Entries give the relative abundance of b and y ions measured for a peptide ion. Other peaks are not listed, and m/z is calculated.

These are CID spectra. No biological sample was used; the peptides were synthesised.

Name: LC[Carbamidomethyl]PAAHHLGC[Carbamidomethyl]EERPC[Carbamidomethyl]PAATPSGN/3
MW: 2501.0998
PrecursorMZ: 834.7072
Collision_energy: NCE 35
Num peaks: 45
274.122 3 b2
277.114 1 y3
325.658 1 b6++
371.175 1 b3
374.167 21 y4
394.187 8 b7++
442.212 17 b4
475.215 10 y5
479.240 1 b9++
513.249 1 b5
546.252 1 y6
559.255 1 b10++
564.267 1 y11++
617.289 1 y7
623.776 1 b11++
650.308 2 b6
688.298 3 b12++
693.309 1 y13++
714.342 3 y8
766.348 8 b13++
773.325 2 y14++
787.367 1 b7
801.835 1 y15++
858.377 1 y16++
874.372 1 y9
900.451 2 b8
926.907 1 y17++
943.416 1 b16++
957.472 1 b9
971.425 2 y10
978.935 11 b17++
1030.955 1 y19++
1064.977 100 b19++
1066.474 21 y20++
1113.504 1 b20++
1117.503 1 b10
1127.526 1 y11
1157.020 5 b21++
1195.015 1 y22++
1246.546 1 b11
1256.569 1 y12
1375.588 1 b12
1385.611 1 y13
1531.689 1 b13
1715.748 1 y16

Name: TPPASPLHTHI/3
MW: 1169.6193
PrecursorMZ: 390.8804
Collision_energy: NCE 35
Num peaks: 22
132.102 6 y1
199.108 100 b2
254.137 11 y4++
269.161 4 y2
296.160 3 b3
310.679 3 y5++
359.206 27 y6++
367.198 6 b4
370.208 43 y3
401.216 1 b8++
402.722 23 y7++
438.240 28 y8++
451.740 1 b9++
454.230 10 b5
507.267 33 y4
520.270 39 b10++
551.282 7 b6
620.352 4 y5
664.366 3 b7
717.404 10 y6
801.425 1 b8
804.436 5 y7

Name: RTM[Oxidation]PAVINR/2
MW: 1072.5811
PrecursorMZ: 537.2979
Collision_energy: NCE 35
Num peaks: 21
175.119 69 y1
251.626 3 b4++
258.156 10 b2
287.144 5 b5++
289.162 10 y2
335.206 10 y6++
336.679 11 b6++
402.246 16 y3
405.191 37 b3
450.242 9 b8++
459.247 11 y8++
501.314 8 y4
502.244 3 b4
572.352 3 y5
573.281 14 b5
669.404 76 y6
672.350 100 b6
785.434 81 b7
816.440 9 y7
899.477 85 b8
917.487 54 y8